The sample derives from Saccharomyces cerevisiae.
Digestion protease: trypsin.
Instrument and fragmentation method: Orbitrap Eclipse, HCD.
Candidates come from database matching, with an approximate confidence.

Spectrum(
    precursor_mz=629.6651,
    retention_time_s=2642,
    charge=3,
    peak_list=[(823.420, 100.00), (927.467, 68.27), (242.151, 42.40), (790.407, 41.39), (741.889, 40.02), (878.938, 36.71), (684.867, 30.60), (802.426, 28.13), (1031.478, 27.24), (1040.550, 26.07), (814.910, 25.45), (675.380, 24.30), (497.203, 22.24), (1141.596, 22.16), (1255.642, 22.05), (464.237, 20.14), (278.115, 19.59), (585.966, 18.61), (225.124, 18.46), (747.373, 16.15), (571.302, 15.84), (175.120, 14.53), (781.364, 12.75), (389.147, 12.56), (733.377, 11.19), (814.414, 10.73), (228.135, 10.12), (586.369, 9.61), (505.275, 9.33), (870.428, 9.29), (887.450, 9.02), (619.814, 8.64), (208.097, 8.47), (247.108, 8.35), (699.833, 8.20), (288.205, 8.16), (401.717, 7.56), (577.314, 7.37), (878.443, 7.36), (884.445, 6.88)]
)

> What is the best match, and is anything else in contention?
IQYNLNTLHDK(+42.01)TTQR (prob. 0.99)

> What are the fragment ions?
- 175.120: y1
- 225.124: b2-NH3
- 228.135: NL internal
- 242.151: b2
- 278.115: YN internal
- 464.237: y7²⁺
- 505.275: y4
- 571.302: y9²⁺
- 619.814: y10-NH3²⁺
- 675.380: y5
- 684.867: y11²⁺
- 733.377: b12-H2O²⁺
- 741.889: y12²⁺
- 790.407: y6
- 814.414: y13-H2O²⁺
- 814.910: y13-NH3²⁺
- 823.420: y13²⁺
- 878.443: y14-H2O²⁺
- 878.938: y14-NH3²⁺
- 887.450: y14²⁺
- 927.467: y7
- 1040.550: y8
- 1141.596: y9
- 1255.642: y10

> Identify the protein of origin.
Tricalbin-1 (TCB1, Q12466), residues 470 to 484.

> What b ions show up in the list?
b2.

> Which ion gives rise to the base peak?
At m/z 823.420: y13²⁺, corresponding to the last 13 residues (YNLNTLHDKTTQR), charge 2+.